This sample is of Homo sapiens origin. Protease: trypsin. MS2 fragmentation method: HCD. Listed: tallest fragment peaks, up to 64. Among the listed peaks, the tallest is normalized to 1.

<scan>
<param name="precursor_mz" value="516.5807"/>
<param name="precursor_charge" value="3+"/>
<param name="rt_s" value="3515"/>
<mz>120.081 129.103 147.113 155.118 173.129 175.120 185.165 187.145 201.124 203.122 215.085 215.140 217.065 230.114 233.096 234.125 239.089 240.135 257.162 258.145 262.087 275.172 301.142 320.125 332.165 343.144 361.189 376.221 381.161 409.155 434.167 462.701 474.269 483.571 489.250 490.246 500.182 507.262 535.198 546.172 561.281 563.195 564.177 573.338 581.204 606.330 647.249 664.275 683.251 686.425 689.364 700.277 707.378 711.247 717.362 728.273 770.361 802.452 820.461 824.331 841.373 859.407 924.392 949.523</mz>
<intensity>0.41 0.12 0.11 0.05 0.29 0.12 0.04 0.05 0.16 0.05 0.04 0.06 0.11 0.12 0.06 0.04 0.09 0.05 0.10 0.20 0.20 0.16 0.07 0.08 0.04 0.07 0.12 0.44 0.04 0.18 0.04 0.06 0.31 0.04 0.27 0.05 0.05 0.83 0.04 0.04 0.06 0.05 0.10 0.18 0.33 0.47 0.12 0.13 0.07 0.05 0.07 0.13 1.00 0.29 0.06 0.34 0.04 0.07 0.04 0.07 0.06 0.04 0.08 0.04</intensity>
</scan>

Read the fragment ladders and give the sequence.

Precursor m/z 516.5807, charge 3+, neutral mass 1546.720 Da.

y ladder, starting at 19.018 for water plus a proton, read from the C-terminus:
y1 147.113: +128.095 = K
y2 275.172: +128.059 = Q
y3 376.221: +101.049 = T
y4 507.262: +131.041 = M
y5 606.330: +99.068 = V
y6 707.378: +101.048 = T
y7 820.461: +113.083 = L/I
From the end of the y ladder to the whole peptide (MH+): 727.27 = a gap of unknown composition

We read the b series from the N-terminus, starting from a proton (1.007):
b2 262.087: +261.080 = a gap, perhaps C(+57.02) + T, or M(+15.99) + N
b3 409.155: +147.068 = F
b5 581.204: +172.049 = a gap, perhaps D + G
b6 728.273: +147.069 = F

So far the sequence reads {261.080}F{172.049}FLTVMTQK, with masses in place of the unread parts. Read L as L or I.

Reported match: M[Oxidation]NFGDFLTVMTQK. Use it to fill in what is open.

261.080: M[Oxidation]N, 261.078 by calculation
172.049: GD, 172.048 by calculation
Peptide mass: 1546.716 Da (calculated).

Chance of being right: 99%
Peak annotations:
707.38  y6+
507.26  y4+
606.33  y5+
376.22  y3+
120.08  imm. F
728.27  b6+
581.20  b5+
173.13  int. TV-CO
711.25  b6-NH3+
489.25  y4-H2O+
262.09  b2+
258.15  y2-NH3+
409.16  b3+
275.17  y2+
201.12  int. TV
664.28  b6-CH4SO+
700.28  a6+
230.11  int. TQ
129.10  y1-H2O+
147.11  y1+
257.16  y2-H2O+
564.18  b5-NH3+
320.13  int. FGD
924.39  b8-H2O+
802.45  y7-H2O+
824.33  b7-NH3+
689.36  y6-H2O+
215.14  int. LT
233.10  int. MT
563.20  b5-H2O+
187.15  int. LT-CO
820.46  y7+
332.17  int. TVM
434.17  int. NFGD
949.52  y8-H2O+
215.09  int. MT-H2O
381.16  a3+